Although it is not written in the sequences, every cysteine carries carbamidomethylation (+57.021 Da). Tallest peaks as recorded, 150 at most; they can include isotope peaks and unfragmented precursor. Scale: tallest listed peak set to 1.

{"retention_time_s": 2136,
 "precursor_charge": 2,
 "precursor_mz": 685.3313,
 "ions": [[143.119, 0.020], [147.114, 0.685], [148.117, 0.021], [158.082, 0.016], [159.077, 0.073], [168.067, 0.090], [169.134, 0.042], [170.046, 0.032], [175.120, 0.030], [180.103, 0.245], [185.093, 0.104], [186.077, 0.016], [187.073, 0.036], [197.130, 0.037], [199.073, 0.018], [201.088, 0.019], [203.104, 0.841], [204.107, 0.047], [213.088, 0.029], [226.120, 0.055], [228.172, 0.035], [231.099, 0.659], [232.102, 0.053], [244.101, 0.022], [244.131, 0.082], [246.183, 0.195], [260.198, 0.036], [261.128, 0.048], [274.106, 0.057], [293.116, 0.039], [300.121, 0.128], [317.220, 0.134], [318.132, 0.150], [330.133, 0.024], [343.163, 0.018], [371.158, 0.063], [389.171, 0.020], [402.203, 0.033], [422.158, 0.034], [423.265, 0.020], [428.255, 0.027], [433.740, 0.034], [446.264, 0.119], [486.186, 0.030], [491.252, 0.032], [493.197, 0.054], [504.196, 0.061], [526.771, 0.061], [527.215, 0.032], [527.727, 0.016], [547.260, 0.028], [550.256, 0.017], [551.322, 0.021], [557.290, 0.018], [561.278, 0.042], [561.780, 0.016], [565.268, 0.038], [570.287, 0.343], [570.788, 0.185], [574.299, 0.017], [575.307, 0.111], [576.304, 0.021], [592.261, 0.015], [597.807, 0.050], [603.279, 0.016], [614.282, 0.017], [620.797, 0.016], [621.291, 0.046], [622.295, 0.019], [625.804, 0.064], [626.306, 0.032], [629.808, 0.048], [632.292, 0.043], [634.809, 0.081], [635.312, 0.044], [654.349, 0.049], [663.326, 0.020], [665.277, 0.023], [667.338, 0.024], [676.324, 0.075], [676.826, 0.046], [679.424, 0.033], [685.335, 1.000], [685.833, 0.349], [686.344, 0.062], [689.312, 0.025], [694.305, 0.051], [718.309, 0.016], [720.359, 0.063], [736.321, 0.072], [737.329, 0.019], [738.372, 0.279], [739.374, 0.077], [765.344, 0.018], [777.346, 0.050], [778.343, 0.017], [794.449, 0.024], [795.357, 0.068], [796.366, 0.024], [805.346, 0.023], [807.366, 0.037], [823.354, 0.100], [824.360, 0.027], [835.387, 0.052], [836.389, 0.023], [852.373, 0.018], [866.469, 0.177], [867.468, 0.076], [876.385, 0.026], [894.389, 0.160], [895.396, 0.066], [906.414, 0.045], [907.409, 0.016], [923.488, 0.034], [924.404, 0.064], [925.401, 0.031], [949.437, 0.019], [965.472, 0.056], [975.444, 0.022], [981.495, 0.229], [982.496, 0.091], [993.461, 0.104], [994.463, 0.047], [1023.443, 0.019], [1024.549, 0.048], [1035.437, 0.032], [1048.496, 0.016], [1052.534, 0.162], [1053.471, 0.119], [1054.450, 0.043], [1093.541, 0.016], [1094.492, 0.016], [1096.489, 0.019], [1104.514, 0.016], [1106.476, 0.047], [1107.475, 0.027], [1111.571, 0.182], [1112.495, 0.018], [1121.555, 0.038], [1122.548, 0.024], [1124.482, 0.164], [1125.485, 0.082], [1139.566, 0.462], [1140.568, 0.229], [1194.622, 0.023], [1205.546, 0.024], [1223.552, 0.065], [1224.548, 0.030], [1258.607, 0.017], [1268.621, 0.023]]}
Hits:
- TESADKYEEAVK	99%
Formula: C58H92N14O24; Bonds covered: 11 of 11; Taxon: Bombyx mori; Observed mass: 1368.648 Da; Order taken from the database: none
Ions assigned: 147.114 (y(1)+), 148.117 (y(1)+ 13C), 159.077 (internal SA), 187.073 (internal AD), 201.088 (internal EA), 203.104 (a(2)+), 204.107 (a(2)+ 13C), 213.088 (b(2)-H2O+), 228.172 (y(2)-H2O+), 231.099 (b(2)+), 232.102 (b(2)+ 13C), 244.131 (internal DK), 246.183 (y(2)+), 274.106 (internal SAD), 293.116 (internal YE), 300.121 (b(3)-H2O+), 317.220 (y(3)+), 318.132 (b(3)+), 330.133 (internal EEA), 371.158 (b(4)-H2O+), 389.171 (b(4)+), 402.203 (internal SADK), 422.158 (internal YEE), 428.255 (y(4)-H2O+), 433.740 (y(7)++), 446.264 (y(4)+), 486.186 (b(5)-H2O+), 491.252 (y(8)++), 493.197 (internal YEEA), 504.196 (b(5)+), 526.771 (y(9)++), 550.256 (internal KYEE), 561.278 (y(10)-H2O++), 561.780 (y(10)-H2O++ 13C), 570.287 (y(10)++), 570.788 (y(10)++ 13C), 575.307 (y(5)+), 603.279 (b(11)-H2O++), 614.282 (b(6)-H2O+), 625.804 (y(11)-H2O++), 626.306 (y(11)-H2O++ 13C), 632.292 (b(6)+), 634.809 (y(11)++), 635.312 (y(11)++ 13C), 676.324 (p-H2O++), 676.826 (p-H2O++ 13C), 685.335 (p++), 685.833 (p++ 13C), 720.359 (y(6)-H2O+), 738.372 (y(6)+), 739.374 (y(6)+ 13C), 777.346 (b(7)-H2O+), 778.343 (b(7)-H2O+ 13C), 795.357 (b(7)+), 796.366 (b(7)+ 13C), 866.469 (y(7)+), 867.468 (y(7)+ 13C), 924.404 (b(8)+), 925.401 (b(8)+ 13C), 981.495 (y(8)+), 982.496 (y(8)+ 13C), 1035.437 (b(9)-H2O+), 1052.534 (y(9)+), 1096.489 (a(10)+), 1106.476 (b(10)-H2O+), 1107.475 (b(10)-H2O+ 13C), 1121.555 (y(10)-H2O+), 1124.482 (b(10)+), 1125.485 (b(10)+ 13C), 1139.566 (y(10)+), 1140.568 (y(10)+ 13C), 1205.546 (b(11)-H2O+), 1223.552 (b(11)+), 1224.548 (b(11)+ 13C), 1268.621 (y(11)+)

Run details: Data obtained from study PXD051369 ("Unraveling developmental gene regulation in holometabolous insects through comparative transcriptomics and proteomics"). The biological material was derived from Bombyx mori. The protease here was trypsin. Spectra were recorded on Orbitrap Exploris 480 using HCD fragmentation.